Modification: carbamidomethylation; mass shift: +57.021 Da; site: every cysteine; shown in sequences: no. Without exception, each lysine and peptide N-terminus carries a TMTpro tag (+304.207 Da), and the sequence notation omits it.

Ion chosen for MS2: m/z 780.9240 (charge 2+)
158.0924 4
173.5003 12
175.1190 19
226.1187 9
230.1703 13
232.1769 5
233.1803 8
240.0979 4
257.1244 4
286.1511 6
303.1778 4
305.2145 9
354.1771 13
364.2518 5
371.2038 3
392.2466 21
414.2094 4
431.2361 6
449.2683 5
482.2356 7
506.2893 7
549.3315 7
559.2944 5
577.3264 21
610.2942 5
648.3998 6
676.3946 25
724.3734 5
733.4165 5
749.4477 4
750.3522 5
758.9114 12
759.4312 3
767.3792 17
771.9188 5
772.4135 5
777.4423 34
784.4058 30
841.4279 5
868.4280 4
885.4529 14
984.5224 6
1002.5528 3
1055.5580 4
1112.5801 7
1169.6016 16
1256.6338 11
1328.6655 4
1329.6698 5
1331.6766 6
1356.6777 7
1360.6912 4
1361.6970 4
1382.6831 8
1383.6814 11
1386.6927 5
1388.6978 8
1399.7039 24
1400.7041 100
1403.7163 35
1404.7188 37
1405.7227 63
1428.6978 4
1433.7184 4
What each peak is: {"y1 +R": 175.12, "y2 +Q": 303.18, "y3 +Q": 431.24, "y4 +Q": 559.29, "y6 +PQ": 784.41, "y7 +T": 885.45, "y8 +V": 984.52, "y9 +A": 1055.56, "y10 +G": 1112.58, "y11 +G": 1169.60, "b1 +S": 392.25, "b2 +G": 449.27, "b3 +G": 506.29, "b4 +A": 577.33, "b5 +V": 676.39, "b6 +T": 777.44, "b8 +PQ": 1002.55, "y1-NH3": 158.09, "y2-NH3": 286.15, "y3-NH3": 414.21, "y6-NH3": 767.38, "y7-NH3": 868.43, "b6-H2O": 759.43, "a1": 364.25, "a4": 549.33, "a5": 648.40, "a6": 749.45, "prec-H2O 2+": 771.92, "prec-NH3 2+": 772.41, "internal PQQ": 354.18, "internal PQQQ": 482.24, "internal PQQQQ": 610.29, "intact tag": 305.21}
Interpretation: SGGAVTPQQQQR
Match confidence: 99%
Calculated monoisotopic mass: 1559.8341 Da | Mass error: -0.4 ppm | Species: Rattus norvegicus | Residues the ladder does not order: P7-Q8

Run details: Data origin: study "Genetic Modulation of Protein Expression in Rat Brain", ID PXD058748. The sample originates from Rattus norvegicus. Recorded for this sample: material: whole brain. Proteins were digested with trypsin. Fragmentation was carried out by HCD, with Orbitrap Fusion as the instrument.